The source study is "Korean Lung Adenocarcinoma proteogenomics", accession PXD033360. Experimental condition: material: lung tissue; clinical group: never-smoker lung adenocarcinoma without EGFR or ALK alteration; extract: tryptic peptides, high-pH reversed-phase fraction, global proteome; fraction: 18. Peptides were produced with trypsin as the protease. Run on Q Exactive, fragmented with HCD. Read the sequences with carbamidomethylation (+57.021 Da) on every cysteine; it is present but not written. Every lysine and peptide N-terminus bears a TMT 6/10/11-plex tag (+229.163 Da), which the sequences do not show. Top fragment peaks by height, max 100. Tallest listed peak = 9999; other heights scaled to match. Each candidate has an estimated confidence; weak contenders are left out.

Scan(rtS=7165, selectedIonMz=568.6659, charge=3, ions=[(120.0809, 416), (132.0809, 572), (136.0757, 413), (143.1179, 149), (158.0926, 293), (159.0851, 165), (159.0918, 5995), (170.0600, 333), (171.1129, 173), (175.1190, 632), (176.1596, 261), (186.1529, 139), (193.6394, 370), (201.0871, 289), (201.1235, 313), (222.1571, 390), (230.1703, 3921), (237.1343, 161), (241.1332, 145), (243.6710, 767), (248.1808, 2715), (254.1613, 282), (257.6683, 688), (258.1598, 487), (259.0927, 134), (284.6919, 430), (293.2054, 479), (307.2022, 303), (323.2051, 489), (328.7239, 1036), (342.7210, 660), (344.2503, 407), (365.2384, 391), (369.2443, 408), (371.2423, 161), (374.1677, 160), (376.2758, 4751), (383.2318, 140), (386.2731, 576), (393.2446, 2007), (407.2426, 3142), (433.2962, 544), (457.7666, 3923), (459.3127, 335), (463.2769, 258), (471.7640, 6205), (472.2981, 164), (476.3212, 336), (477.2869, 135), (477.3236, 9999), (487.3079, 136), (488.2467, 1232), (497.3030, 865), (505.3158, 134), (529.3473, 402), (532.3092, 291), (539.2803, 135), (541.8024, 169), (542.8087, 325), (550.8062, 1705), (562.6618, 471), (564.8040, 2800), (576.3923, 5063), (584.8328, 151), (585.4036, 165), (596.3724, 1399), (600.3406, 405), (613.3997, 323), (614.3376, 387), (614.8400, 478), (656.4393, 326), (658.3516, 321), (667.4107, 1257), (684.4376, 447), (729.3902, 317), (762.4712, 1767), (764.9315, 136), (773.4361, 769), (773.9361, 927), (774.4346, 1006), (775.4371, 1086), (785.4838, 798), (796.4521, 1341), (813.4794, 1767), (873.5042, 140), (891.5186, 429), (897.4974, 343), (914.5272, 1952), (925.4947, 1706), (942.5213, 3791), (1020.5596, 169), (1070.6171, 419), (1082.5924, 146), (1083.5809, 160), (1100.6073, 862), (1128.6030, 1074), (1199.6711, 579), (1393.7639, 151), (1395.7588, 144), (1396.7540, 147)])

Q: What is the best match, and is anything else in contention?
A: RQVAEEWVTK (confidence 0.99)

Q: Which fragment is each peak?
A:
376.2758: y1
477.3236: y2
576.3923: y3
762.4712: y4
891.5186: y5
1020.5596: y6
386.2731: b1
193.6394: b1^2
257.6683: b2^2
613.3997: b3
307.2022: b3^2
684.4376: b4
342.7210: b4^2
813.4794: b5
407.2426: b5^2
942.5213: b6
471.7640: b6^2
1128.6030: b7
564.8040: b7^2
614.3376: b8^2
459.3127: y2-18
873.5042: y5-18
497.3030: b2-17
596.3724: b3-17
667.4107: b4-17
796.4521: b5-17
925.4947: b6-17
585.4036: a3
656.4393: a4
785.4838: a5
914.5272: a6
1100.6073: a7
562.6618: parent-18^3
143.1179: VA-28 internal
171.1129: VA internal
201.0871: AE internal
201.1235: VT internal
259.0927: EE internal
159.0918: imm. W
230.1703: cleaved tag
614.8400: b8^2 13C

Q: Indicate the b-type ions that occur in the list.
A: b1, b2, b3, b4, b5, b6, b7 and b8.

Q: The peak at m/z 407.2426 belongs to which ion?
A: Peak at m/z 407.2426, assigned b5^2: the first 5 residues (RQVAE), charge 2+.

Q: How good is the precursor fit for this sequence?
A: The error is -0.8 ppm, given a calculated m/z of 568.6663.